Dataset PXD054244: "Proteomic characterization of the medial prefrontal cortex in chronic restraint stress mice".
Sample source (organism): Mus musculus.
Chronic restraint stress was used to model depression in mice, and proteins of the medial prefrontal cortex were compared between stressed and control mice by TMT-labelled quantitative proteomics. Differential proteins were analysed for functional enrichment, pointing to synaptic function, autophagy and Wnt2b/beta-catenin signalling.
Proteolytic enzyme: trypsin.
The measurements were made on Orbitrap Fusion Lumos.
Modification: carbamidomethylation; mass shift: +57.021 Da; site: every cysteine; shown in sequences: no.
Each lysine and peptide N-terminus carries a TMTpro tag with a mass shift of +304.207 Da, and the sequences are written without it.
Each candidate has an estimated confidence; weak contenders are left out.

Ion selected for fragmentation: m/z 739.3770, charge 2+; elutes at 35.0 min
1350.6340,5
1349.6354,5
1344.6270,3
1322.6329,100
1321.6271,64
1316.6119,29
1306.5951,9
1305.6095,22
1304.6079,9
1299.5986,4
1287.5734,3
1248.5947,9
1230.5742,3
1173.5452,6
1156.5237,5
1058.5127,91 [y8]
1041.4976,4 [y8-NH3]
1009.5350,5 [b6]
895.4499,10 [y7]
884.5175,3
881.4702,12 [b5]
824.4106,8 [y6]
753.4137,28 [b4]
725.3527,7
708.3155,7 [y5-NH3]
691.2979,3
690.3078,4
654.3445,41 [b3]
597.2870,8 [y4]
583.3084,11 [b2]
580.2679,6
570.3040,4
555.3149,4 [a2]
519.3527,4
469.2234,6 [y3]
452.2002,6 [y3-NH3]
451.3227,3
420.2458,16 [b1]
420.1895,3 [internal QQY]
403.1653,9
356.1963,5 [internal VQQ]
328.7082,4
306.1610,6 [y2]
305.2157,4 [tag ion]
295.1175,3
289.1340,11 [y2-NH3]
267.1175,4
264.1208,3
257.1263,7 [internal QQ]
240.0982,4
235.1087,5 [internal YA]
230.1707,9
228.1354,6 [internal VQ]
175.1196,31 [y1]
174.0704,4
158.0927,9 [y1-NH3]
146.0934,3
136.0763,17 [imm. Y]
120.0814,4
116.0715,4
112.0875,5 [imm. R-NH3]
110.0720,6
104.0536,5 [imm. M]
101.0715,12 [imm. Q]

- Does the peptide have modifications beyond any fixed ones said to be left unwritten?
  No reportable modification.

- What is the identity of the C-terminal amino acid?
  Arginine [R].

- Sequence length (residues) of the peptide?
  9 amino acid residues.

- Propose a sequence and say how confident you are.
  DYAVQQYMR, 0.99

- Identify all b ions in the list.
  b1, b2, b3, b4, b5 and b6.

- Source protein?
  Isobutyryl-CoA dehydrogenase, mitochondrial (Acad8, Q9D7B6), residues 379 to 387.

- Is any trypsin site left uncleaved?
  No.